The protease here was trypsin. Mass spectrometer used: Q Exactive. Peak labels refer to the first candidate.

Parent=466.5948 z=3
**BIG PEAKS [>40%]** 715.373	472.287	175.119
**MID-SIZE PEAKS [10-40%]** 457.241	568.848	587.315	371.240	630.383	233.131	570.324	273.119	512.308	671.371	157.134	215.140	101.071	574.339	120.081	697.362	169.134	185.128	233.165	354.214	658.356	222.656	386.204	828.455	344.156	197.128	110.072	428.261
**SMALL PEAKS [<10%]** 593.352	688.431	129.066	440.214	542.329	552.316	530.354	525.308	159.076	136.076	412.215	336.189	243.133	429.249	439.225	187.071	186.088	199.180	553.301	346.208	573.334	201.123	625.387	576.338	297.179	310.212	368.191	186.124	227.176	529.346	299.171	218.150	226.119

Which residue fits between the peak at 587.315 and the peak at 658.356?
The distance between the peaks is 71.041, which fits the residue mass of alanine (A), 71.037.

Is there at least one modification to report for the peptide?
No, there is none to report.

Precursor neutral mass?
1396.763 Da; that is (m/z − 1.00728) times 3.

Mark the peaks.
immonium Q: 101.071
internal GA: 129.066
a2: 157.134
internal AS: 159.076
internal PV-CO: 169.134
y1: 175.119
b2: 185.128
internal GQ: 186.088
y3 2+: 186.124
internal AD: 187.071
internal PV: 197.128
internal LL-CO: 199.180
internal LL: 227.176
internal SGQ: 273.119
internal GQL: 299.171
internal ASGQ: 344.156
y3-NH3: 354.214
y3: 371.240
internal SGQL: 386.204
b5-NH3: 440.214
b5: 457.241
y4: 472.287
a6: 542.329
b6-H2O: 552.316
b6-NH3: 553.301
b6: 570.324
y5: 587.315
y6: 658.356
y7-H2O: 697.362
y7: 715.373
y8: 828.455

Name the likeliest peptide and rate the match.
- IASGQLLGADTPVR: 0.99

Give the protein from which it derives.
Malate dehydrogenase (mdh, Q0RE66), residues 25 to 38.

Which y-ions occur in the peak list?
y1, y3, y4, y5, y6, y7 and y8.